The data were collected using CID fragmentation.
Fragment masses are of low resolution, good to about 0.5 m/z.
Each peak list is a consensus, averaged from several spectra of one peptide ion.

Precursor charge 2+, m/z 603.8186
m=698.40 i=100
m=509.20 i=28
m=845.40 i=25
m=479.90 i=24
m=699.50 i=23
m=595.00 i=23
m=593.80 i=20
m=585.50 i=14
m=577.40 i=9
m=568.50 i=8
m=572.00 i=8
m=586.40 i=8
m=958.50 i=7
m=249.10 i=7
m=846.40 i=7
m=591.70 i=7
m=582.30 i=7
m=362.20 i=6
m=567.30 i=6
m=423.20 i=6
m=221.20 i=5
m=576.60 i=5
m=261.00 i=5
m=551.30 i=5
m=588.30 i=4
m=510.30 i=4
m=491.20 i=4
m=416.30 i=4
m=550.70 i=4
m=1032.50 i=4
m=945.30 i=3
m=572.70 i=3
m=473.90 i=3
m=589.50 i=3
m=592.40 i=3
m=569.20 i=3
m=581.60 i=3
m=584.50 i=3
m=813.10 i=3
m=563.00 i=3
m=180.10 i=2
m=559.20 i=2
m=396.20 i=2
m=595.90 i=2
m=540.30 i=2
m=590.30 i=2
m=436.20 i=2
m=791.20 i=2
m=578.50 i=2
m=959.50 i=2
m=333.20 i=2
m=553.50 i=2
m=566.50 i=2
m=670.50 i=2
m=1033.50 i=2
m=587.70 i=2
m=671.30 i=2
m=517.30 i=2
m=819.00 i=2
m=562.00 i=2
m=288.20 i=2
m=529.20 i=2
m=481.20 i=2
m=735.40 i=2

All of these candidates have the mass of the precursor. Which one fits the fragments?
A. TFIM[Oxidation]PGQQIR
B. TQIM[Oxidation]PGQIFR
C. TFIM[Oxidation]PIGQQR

Select A (TFIM[Oxidation]PGQQIR). For the b and y ions, the match counts are 13 for A, 4 for B and 10 for C.

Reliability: very high
Peak identities: 698.40 -> y6; 509.20 -> b4; 845.40 -> y7; 479.90 -> y8(2+); 699.50 -> y6 M+1; 595.00 -> parent-18(2+); 958.50 -> y8; 249.10 -> b2; 846.40 -> y7 M+1; 362.20 -> b3; 423.20 -> y7(2+); 221.20 -> a2; 588.30 -> b5-18; 510.30 -> b4 M+1; 491.20 -> b4-18; 416.30 -> y3; 1032.50 -> b9; 959.50 -> y8 M+1; 1033.50 -> b9 M+1; 288.20 -> y2; 481.20 -> a4